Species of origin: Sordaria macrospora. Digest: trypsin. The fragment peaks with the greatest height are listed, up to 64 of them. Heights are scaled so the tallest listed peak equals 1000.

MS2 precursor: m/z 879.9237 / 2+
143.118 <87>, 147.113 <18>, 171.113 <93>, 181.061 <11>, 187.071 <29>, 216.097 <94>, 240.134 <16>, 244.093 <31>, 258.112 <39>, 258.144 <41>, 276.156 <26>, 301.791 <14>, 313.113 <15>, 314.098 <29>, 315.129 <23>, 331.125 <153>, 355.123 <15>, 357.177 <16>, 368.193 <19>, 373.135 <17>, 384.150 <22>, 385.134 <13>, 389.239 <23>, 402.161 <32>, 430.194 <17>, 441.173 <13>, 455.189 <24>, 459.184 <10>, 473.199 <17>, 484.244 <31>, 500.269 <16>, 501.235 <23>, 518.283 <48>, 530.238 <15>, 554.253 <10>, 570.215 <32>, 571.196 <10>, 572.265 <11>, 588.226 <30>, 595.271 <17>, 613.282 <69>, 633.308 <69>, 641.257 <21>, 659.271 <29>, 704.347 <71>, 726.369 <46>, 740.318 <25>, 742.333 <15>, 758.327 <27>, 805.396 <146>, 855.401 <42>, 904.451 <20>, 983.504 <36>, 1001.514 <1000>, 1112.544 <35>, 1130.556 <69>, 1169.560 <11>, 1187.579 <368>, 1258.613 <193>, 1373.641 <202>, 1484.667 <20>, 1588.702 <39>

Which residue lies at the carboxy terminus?
It is lysine (K).

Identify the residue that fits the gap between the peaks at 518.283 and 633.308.
Spacing 115.025 -> aspartate (D), residue mass 115.027.

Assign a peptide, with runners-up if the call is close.
AVSQDAGEPVTADEIEK
Posterior probability: 0.99

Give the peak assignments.
m/z 1001.514: y9
m/z 1187.579: y11
m/z 1373.641: y13
m/z 1258.613: y12
m/z 331.125: internal-SQD
m/z 805.396: y7
m/z 216.097: internal-SQ
m/z 171.113: b2
m/z 143.118: a2
m/z 704.347: y6
m/z 633.308: y5
m/z 613.282: internal-PVTADE
m/z 1130.556: y10
m/z 518.283: y4
m/z 258.144: b3
m/z 983.504: y9-H2O
m/z 1112.544: y10-H2O
m/z 402.161: internal-SQDA
m/z 244.093: internal-QD
m/z 187.071: internal-DA
m/z 758.327: b8
m/z 276.156: y2
m/z 740.318: b8-H2O
m/z 501.235: b5
m/z 389.239: y3
m/z 315.129: internal-QDA
m/z 1484.667: y14-NH3
m/z 904.451: y8
m/z 368.193: b4-H2O
m/z 147.113: y1
m/z 430.194: internal-VSQD
m/z 373.135: internal-DAGE
m/z 500.269: y4-H2O
m/z 240.134: b3-H2O
m/z 313.113: internal-SQD-H2O
m/z 1169.560: y11-H2O
m/z 572.265: b6
m/z 554.253: b6-H2O

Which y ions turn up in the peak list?
y1, y2, y3, y4, y5, y6, y7, y8, y9, y10, y11, y12 and y13.

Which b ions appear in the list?
b2, b3, b5, b6 and b8.

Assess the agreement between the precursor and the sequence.
Error +0.5 ppm vs. calculated m/z 879.9232.